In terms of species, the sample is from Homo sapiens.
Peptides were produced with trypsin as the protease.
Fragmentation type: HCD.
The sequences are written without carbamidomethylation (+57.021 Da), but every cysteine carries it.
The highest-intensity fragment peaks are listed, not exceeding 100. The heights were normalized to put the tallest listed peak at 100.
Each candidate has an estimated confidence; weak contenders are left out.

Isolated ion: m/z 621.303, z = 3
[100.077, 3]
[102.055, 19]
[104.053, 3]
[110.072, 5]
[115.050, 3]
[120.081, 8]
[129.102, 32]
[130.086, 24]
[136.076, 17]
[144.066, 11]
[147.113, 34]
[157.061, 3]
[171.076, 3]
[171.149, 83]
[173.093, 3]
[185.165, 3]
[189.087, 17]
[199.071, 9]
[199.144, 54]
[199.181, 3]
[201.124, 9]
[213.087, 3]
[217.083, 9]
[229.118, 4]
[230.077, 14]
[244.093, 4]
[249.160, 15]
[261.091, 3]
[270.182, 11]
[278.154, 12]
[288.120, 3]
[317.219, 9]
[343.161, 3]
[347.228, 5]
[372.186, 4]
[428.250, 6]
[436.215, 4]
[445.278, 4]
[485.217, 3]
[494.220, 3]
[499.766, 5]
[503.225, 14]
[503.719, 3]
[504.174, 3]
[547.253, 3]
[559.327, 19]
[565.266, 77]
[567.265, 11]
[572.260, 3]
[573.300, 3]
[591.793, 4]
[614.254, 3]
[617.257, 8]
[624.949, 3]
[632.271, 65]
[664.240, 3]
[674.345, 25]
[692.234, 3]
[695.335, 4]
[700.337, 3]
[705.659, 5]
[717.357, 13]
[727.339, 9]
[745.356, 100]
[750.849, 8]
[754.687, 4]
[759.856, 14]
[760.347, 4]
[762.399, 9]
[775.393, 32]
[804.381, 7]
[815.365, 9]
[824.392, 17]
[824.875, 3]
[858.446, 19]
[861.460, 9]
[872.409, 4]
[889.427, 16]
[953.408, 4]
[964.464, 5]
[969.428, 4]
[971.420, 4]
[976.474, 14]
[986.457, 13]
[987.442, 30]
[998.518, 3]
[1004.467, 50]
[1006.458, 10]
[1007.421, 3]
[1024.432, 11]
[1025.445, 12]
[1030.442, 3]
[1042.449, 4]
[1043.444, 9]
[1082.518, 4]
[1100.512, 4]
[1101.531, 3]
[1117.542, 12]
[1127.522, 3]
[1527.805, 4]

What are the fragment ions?
102.055 -> imm. E, 104.053 -> imm. M, 115.050 -> int(GG), 129.102 -> y_1-H2O, 130.086 -> y_1-NH3, 147.113 -> y_1, 189.087 -> int(TD-CO), 199.071 -> int(TD-H2O), 201.124 -> int(LN[+0.9840]-CO), 217.083 -> int(TD), 229.118 -> int(LN[+0.9840]), 230.077 -> int(N[+0.9840]N), 244.093 -> int(GGE), 261.091 -> int(EM), 317.219 -> y_3, 343.161 -> int(LN[+0.9840]N), 372.186 -> b_4, 428.250 -> y_4-NH3, 436.215 -> y_8-H2O++, 445.278 -> y_4, 485.217 -> b_5-H2O, 494.220 -> y_9-NH3++, 503.225 -> b_5, 559.327 -> y_5, 614.254 -> b_6-H2O, 632.271 -> b_6, 674.345 -> y_6, 717.357 -> a_7, 727.339 -> b_7-H2O, 745.356 -> b_7, 775.393 -> y_7, 858.446 -> b_8, 872.409 -> y_8-NH3, 889.427 -> y_8, 986.457 -> y_9-H2O, 987.442 -> y_9-NH3, 1004.467 -> y_9, 1100.512 -> y_10-NH3, 1117.542 -> y_10

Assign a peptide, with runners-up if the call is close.
1) KGGEMEILN[+0.9840]NTDNQGIK (very likely)
2) KGGEMEILNN[+0.9840]TDNQGIK (long shot)
These differ only in where the modification sits.

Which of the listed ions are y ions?
y1, y3, y4, y5, y6, y7, y8, y9 and y10.

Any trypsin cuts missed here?
Yes: after K1 (1 in all).